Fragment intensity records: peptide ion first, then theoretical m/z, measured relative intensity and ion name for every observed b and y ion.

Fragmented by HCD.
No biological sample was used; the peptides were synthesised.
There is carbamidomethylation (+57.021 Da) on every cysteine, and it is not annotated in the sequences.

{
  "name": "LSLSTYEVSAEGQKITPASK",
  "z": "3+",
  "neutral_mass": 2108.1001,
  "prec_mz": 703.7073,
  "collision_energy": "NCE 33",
  "mzs": [147.1128, 201.1234, 234.1448, 401.2395, 402.2347, 436.7636, 503.2824, 565.3142, 608.8303, 616.3665, 658.3644, 722.8857, 744.4614, 804.4174, 854.9412, 898.4573, 929.5414, 938.4885, 954.9993, 998.5153, 1058.5841, 1129.6212, 1216.6532, 1315.7216, 1444.7642],
  "intensities": [33, 100, 38, 8, 95, 6, 43, 10, 38, 17, 45, 32, 12, 41, 15, 37, 32, 7, 11, 8, 23, 16, 51, 15, 12],
  "ann": ["y1", "b2", "y2", "b4", "y4", "y8++", "y5", "y11++", "y12++", "y6", "y13++", "y14++", "y7", "y15++", "y16++", "y17++", "y9", "b18++", "y18++", "y19++", "y10", "y11", "y12", "y13", "y14"]
}

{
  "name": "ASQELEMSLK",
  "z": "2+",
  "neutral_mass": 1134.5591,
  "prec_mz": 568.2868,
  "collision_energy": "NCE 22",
  "mzs": [147.1128, 159.0764, 260.1969, 287.1350, 347.2289, 360.7017, 416.1776, 478.2694, 489.2522, 529.2617, 532.7682, 607.3120, 658.3043, 720.3961, 789.3447, 849.4387, 876.3768, 977.4972, 989.4608, 1064.5293],
  "intensities": [10, 23, 7, 10, 20, 3, 27, 29, 100, 15, 44, 50, 6, 59, 5, 98, 3, 35, 1, 6],
  "ann": ["y1", "b2", "y2", "b3", "y3", "y6++", "b4", "y4", "y8++", "b5", "y9++", "y5", "b6", "y6", "b7", "y7", "b8", "y8", "b9", "y9"]
}

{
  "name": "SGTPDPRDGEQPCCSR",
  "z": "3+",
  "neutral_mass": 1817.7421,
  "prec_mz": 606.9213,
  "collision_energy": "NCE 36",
  "mzs": [145.0608, 175.1190, 246.1084, 262.1510, 340.1362, 422.1816, 555.2409, 582.2123, 632.7615, 679.2650, 681.2879, 738.8013, 787.3278, 807.3236, 993.3877, 1012.4330, 1108.4147],
  "intensities": [3, 2, 4, 1, 7, 3, 6, 4, 1, 25, 100, 1, 4, 2, 2, 1, 1],
  "ann": ["b2", "y1", "b3", "y2", "y5++", "y3", "b6", "y4", "y10++", "y5", "y11++", "y12++", "y13++", "y6", "y8", "b10", "y9"]
}

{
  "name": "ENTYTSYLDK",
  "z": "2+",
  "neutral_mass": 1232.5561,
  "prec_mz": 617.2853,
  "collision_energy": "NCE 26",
  "mzs": [147.1128, 244.0928, 262.1397, 345.1405, 375.2238, 495.7426, 508.2038, 538.2871, 552.7640, 625.3192, 726.3668, 889.4302, 990.4778, 1104.5208],
  "intensities": [7, 16, 20, 9, 15, 3, 1, 14, 1, 49, 100, 40, 32, 2],
  "ann": ["y1", "b2", "y2", "b3", "y3", "y8++", "b4", "y4", "y9++", "y5", "y6", "y7", "y8", "y9"]
}

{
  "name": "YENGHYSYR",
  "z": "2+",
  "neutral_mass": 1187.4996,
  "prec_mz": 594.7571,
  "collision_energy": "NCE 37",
  "mzs": [175.1190, 293.1132, 301.1219, 338.1823, 363.1719, 391.6826, 407.1561, 425.2143, 448.7041, 513.2254, 588.2776, 601.2365, 725.3365, 782.3580, 851.3318, 896.4009, 1025.4435],
  "intensities": [38, 21, 6, 11, 31, 17, 3, 47, 16, 8, 100, 5, 26, 36, 3, 80, 21],
  "ann": ["y1", "b2", "b5++", "y2", "y5++", "y6++", "b3", "y3", "y7++", "y8++", "y4", "b5", "y5", "y6", "b7", "y7", "y8"]
}

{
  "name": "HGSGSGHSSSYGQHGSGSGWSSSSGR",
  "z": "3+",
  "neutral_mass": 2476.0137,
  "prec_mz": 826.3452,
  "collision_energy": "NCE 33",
  "mzs": [175.1190, 195.0876, 282.1197, 426.1732, 483.1946, 493.2365, 580.2686, 615.2501, 620.2535, 624.7712, 683.7796, 712.2903, 717.3113, 784.3171, 798.8429, 823.3693, 842.3589, 885.8749, 910.4013, 929.3910, 949.3835, 967.4228, 1026.4312, 1054.4548, 1098.4579, 1101.4344, 1111.4763, 1141.9739, 1170.4846, 1229.4930, 1248.5352],
  "intensities": [7, 60, 9, 9, 14, 10, 21, 16, 12, 64, 33, 17, 12, 9, 9, 18, 14, 16, 14, 16, 9, 35, 10, 35, 17, 11, 100, 31, 27, 41, 24],
  "ann": ["y1", "b2", "b3", "b5", "b6", "y5", "y6", "b13++", "b7", "y13++", "b14++", "b15++", "y15++", "b17++", "y16++", "y8", "y17++", "y18++", "y9", "y19++", "b20++", "y10", "y21++", "y11", "y23++", "b12", "y12", "y24++", "y25++", "b13", "y13"]
}

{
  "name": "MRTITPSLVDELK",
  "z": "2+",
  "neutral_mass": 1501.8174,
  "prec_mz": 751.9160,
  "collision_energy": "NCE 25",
  "mzs": [147.1128, 260.1969, 389.2395, 678.8632, 900.4971, 900.5037, 999.5656, 1114.5925, 1243.6351, 1356.7191],
  "intensities": [53, 68, 15, 17, 59, 59, 22, 46, 100, 53],
  "ann": ["y1", "y2", "y3", "b12++", "b8", "y8", "b9", "b10", "b11", "b12"]
}

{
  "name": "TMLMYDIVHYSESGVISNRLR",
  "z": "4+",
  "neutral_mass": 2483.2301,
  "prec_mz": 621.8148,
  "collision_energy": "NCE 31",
  "mzs": [175.1190, 233.0954, 288.2030, 346.1795, 444.3041, 501.2962, 506.5988, 539.6216, 565.8174, 577.3163, 609.3335, 615.6586, 645.3791, 670.0131, 690.8651, 713.6932, 751.3879, 759.3946, 808.9288, 865.4708, 922.9843, 1001.5851, 1004.5160, 1070.0363],
  "intensities": [13, 69, 2, 14, 1, 9, 29, 7, 3, 7, 32, 15, 4, 36, 61, 29, 24, 100, 55, 22, 29, 3, 42, 5],
  "ann": ["y1", "b2", "y2", "b3", "y3", "y9++", "y13+++", "y14+++", "y10++", "y15+++", "y11++", "y16+++", "y5", "y17+++", "y12++", "y18+++", "y19+++", "y13++", "y14++", "y15++", "y16++", "y9", "y17++", "y18++"]
}

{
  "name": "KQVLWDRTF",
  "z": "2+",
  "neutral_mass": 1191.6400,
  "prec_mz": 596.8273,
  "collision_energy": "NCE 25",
  "mzs": [166.0863, 257.1608, 356.2292, 423.2350, 469.3133, 514.2878, 532.7798, 538.2620, 724.3413, 770.4196, 837.4254, 936.4938, 1064.5524],
  "intensities": [14, 9, 14, 16, 11, 13, 11, 14, 46, 10, 51, 100, 70],
  "ann": ["y1", "b2", "b3", "y3", "b4", "b8++", "y8++", "y4", "y5", "b6", "y6", "y7", "y8"]
}

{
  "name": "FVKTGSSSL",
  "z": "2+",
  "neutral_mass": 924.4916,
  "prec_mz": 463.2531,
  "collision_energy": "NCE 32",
  "mzs": [132.1019, 219.1339, 247.1441, 306.1660, 310.6738, 375.2391, 393.1980, 450.2195, 476.2867, 533.3082, 551.2672, 620.3402, 679.3621, 707.3723, 778.4305, 794.4043],
  "intensities": [62, 22, 17, 2, 1, 1, 1, 2, 5, 2, 8, 5, 100, 7, 20, 8],
  "ann": ["y1", "y2", "b2", "y3", "b6++", "b3", "y4", "y5", "b4", "b5", "y6", "b6", "y7", "b7", "y8", "b8"]
}

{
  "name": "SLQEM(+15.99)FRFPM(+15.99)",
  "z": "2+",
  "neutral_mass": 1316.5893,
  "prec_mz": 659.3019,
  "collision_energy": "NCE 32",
  "mzs": [166.0532, 201.1234, 263.1060, 329.1819, 410.1744, 430.6933, 454.7184, 458.2245, 495.2146, 559.2439, 566.2755, 605.2599, 615.7859, 713.3439, 860.3793, 908.4294, 989.4219, 1055.4979, 1117.4805],
  "intensities": [16, 34, 100, 16, 26, 3, 2, 10, 1, 8, 41, 2, 2, 53, 40, 24, 64, 20, 29],
  "ann": ["y1", "b2", "y2", "b3", "y3", "y6++", "b7++", "b4", "y7++", "y8++", "y4", "b5", "y9++", "y5", "y6", "b7", "y7", "b8", "y8"]
}

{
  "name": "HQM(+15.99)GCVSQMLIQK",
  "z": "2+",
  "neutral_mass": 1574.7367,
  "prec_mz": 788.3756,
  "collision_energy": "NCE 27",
  "mzs": [147.1128, 266.1248, 275.1714, 388.2554, 472.6893, 501.3395, 538.2095, 594.7516, 729.2807, 816.3127, 847.4706, 944.3713, 1075.4117, 1163.5912, 1188.4958, 1301.5800, 1310.6266],
  "intensities": [31, 85, 80, 56, 20, 24, 58, 16, 18, 20, 24, 21, 69, 25, 100, 73, 86],
  "ann": ["y1", "b2", "y2", "y3", "b8++", "y4", "b9++", "b10++", "b6", "b7", "y7", "b8", "b9", "y10", "b10", "b11", "y11"]
}

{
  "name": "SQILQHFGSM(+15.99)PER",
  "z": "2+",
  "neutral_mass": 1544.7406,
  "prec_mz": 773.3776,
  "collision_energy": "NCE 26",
  "mzs": [216.0979, 329.1819, 401.2143, 442.2660, 665.8323, 839.3716, 854.4519, 976.4305, 1104.4891, 1217.5731, 1330.6572],
  "intensities": [96, 100, 57, 69, 46, 72, 40, 99, 46, 43, 52],
  "ann": ["b2", "b3", "y3", "b4", "y11++", "y7", "b7", "y8", "y9", "y10", "y11"]
}

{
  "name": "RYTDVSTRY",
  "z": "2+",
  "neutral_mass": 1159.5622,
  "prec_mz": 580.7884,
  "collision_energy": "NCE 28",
  "mzs": [182.0812, 320.1717, 338.1823, 421.2194, 439.2299, 490.2514, 526.2620, 536.2463, 625.3304, 635.3148, 722.3468, 740.3574, 823.3945, 841.4050, 1004.4683],
  "intensities": [7, 2, 2, 3, 4, 51, 3, 100, 85, 11, 7, 3, 6, 5, 11],
  "ann": ["y1", "b2", "y2", "b3", "y3", "b8++", "y4", "b4", "y5", "b5", "b6", "y6", "b7", "y7", "y8"]
}